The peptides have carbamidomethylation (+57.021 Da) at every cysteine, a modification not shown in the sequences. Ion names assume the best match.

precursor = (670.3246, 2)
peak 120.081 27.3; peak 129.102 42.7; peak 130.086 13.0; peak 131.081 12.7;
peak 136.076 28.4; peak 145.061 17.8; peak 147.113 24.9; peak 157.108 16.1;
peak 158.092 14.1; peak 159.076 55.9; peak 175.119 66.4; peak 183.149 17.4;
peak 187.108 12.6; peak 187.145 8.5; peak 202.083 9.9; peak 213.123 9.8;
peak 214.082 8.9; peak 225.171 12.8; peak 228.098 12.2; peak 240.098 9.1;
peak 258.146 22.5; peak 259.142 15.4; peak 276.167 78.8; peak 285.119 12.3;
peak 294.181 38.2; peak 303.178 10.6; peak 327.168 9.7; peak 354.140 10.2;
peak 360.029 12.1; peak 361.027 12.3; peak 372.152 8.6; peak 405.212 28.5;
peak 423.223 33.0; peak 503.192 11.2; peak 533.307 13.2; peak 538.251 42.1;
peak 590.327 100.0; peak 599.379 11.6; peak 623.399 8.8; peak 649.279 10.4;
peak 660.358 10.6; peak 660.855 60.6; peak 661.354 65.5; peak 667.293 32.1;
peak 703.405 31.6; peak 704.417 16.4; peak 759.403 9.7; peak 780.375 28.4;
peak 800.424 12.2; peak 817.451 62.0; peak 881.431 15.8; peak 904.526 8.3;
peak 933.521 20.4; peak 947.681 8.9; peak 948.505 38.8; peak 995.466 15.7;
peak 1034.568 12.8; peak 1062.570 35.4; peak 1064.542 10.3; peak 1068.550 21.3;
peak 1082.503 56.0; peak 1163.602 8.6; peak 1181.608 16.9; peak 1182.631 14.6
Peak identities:
  147.113 y1
  294.181 y2
  423.223 y3
  538.251 y4
  667.293 y5
  780.375 y6
  881.431 y7
  995.466 y8
  1082.503 y9
  159.076 b2
  258.146 b3
  129.102 y1-H2O
  130.086 y1-NH3
  405.212 y3-H2O
  649.279 y5-H2O
  327.168 b4-H2O
  131.081 a2
  120.081 immonium F
ID: TGVSNTLEN(deam)EFK (99%)
Calculated mass: 1338.6303 Da
Error: +3.2 ppm
Backbone bonds with an ion: 10 of 11
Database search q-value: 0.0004
Precursor neutral mass: 1338.635 Da
Order taken from the database: T1-G2

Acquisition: Cleavage enzyme: trypsin. Fragment spectra were generated by HCD and measured on Q Exactive.